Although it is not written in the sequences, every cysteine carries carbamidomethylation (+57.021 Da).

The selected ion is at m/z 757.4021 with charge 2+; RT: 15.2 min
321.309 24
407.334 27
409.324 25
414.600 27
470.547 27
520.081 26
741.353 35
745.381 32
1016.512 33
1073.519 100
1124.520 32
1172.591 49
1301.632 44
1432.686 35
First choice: LVEVGGDVQLDS[Formyl]VR
Confidence: doubtful, 35%
Precursor neutral mass: 1512.790 Da
Peak annotations:
mz,ion
1073.519,y10
1172.591,y11
1301.632,y12
1016.512,y9
745.381,y6

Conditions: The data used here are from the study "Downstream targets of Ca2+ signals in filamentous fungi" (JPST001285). Proteolytic enzyme: trypsin. The peptide ions were fragmented by HCD; the mass spectrometer was Q Exactive.